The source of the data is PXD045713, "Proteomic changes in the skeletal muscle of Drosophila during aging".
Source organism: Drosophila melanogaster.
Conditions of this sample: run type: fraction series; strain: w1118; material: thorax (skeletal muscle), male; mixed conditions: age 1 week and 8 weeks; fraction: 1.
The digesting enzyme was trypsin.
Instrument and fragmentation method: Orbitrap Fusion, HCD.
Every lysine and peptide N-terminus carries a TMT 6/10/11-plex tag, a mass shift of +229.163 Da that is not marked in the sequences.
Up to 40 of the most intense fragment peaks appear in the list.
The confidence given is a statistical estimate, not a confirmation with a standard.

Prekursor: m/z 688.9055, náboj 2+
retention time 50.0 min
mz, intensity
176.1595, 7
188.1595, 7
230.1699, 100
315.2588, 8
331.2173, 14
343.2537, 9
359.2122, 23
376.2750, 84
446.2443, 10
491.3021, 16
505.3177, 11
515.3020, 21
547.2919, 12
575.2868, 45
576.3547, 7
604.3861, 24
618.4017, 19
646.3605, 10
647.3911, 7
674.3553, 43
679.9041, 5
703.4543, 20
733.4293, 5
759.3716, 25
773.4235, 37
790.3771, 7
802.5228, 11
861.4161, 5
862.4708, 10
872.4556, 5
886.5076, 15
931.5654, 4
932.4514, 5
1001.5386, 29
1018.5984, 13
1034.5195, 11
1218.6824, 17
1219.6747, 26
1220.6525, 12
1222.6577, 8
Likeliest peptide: ESEVVLDK, probability 99%
Mass error: +0.0 ppm | Bond coverage: 7 of 7 | Order taken from the database: none
Identified fragments: cleaved tag at 230.1699; a1 at 331.2173; b1 at 359.2122; y1 at 376.2750; b2 at 446.2443; y2 at 491.3021; a3 at 547.2919; b3 at 575.2868; y3 at 604.3861; a4 at 646.3605; b4 at 674.3553; precursor-H2O++ at 679.9041; y4 at 703.4543; b5 at 773.4235; y5 at 802.5228; b6 at 886.5076; y6 at 931.5654; b7 at 1001.5386; y7 at 1018.5984
Likely also present: LGDEDLEK, 2+, precursor 688.89. Ions: y2 at 505.3177; b3 at 515.3020; y3 at 618.4017; y4 at 733.4293; b5 at 759.3716; y5 at 862.4708; b6 at 872.4556; y7 at 1034.5195